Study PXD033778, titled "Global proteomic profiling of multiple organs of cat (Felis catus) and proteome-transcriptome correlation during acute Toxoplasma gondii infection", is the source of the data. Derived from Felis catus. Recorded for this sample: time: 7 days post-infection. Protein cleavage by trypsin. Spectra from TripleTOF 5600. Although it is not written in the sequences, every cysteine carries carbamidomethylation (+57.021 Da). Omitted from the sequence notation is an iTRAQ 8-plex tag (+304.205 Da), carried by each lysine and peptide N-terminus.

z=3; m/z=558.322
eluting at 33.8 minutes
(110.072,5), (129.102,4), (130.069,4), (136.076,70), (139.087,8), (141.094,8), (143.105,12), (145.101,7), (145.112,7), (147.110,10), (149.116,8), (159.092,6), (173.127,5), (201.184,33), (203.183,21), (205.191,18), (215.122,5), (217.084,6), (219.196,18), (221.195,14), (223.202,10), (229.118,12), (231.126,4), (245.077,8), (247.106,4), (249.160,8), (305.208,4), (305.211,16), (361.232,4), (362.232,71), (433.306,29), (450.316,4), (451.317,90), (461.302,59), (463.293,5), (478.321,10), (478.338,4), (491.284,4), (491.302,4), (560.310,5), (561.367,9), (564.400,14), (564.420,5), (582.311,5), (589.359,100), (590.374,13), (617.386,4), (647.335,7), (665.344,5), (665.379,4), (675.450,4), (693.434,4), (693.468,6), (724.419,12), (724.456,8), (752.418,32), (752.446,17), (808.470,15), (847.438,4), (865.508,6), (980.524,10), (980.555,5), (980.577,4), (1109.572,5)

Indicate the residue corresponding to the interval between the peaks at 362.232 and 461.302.
It works out to 99.070, which fits valine (V) (residue mass 99.068).

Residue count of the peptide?
It has 9 residues.

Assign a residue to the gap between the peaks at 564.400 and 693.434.
The separation is 129.034, consistent with glutamate (E) at residue mass 129.043.

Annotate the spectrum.
y1 = 451.317, y2 = 564.400, y3 = 693.434, b1 = 362.232, b2 = 461.302, b4 = 752.418, b6 = 980.524, b7 = 1109.572, a2 = 433.306, Imm-Y = 136.076, intact tag = 305.211

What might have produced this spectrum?
GVYQNNEIK 0.95

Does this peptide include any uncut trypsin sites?
None present.